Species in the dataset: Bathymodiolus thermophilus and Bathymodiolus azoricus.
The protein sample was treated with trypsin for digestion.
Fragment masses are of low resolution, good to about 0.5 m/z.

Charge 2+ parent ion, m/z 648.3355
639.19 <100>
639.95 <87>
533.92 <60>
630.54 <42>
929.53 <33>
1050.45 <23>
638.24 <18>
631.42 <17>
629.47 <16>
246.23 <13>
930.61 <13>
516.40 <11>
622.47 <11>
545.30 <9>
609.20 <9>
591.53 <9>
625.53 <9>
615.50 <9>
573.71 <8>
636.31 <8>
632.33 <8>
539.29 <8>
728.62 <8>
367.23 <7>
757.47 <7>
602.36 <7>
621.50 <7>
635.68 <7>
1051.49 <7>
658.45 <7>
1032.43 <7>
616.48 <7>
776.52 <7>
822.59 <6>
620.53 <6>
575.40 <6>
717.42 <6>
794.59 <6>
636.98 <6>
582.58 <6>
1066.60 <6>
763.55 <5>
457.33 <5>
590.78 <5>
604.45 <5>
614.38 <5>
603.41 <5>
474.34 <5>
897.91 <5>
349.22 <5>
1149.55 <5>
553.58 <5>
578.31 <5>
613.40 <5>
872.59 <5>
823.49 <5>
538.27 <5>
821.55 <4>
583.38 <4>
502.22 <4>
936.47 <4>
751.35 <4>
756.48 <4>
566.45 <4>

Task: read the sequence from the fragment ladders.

The neutral mass calculated from the precursor m/z 648.3355 and charge 2+ is 1294.656 Da.

y-ion series, C-terminus onward, starting at 19.018 (water plus a proton):
y2 246.23: +227.21 = a gap, perhaps A + R, or K/Q + V, or L/I + N
y4 474.34: +228.11 = a gap, perhaps D + L/I, or E + V, or M + P, or N + N
y5 545.30: +70.96 = A
y6 658.45: +113.15 = L/I
y7 757.47: +99.02 = V
y8 872.59: +115.12 = D
y9 929.53: +56.94 = G
y10 1066.60: +137.07 = H
The gap from the last y ion to the whole peptide (MH+) is 229.06, which corresponds to a gap, perhaps D + N, or K/Q + T

b ladder (N-terminus first), start = proton (1.007):
b 367.23: +366.22 = a stretch of undetermined residues
b 539.29: +172.06 = a gap, perhaps A + T, or D + G
b 638.24: +98.95 = V
b 751.35: +113.11 = L/I
b 1050.45: +299.10 = a gap, perhaps L/I + W
b 1149.55: +99.10 = V
From the last b ion to the whole peptide (MH+ - H2O): 128.10 = K/Q

These steps get as far as [229.06 Da]HGDVLA[228.11 Da]V(K/Q), leaving the gaps open. L is written for L/I.

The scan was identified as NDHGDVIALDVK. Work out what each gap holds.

229.06 Da is ND, whose residues add up to 229.070.
228.11 Da is LD, whose residues add up to 228.111.
Peptide mass: 1294.652 Da (calculated).

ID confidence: 99%
Peaks accounted for: 246.23 = y2, 474.34 = y4, 545.30 = y5, 658.45 = y6, 757.47 = y7, 872.59 = y8, 929.53 = y9, 1066.60 = y10, 533.92 = y10^2, 591.53 = y11^2, 367.23 = b3, 539.29 = b5, 638.24 = b6, 751.35 = b7, 1050.45 = b10, 1149.55 = b11, 457.33 = y4-NH3, 349.22 = b3-H2O, 1032.43 = b10-H2O, 639.19 = precursor-H2O^2, 930.61 = y9 M+1, 1051.49 = b10 M+1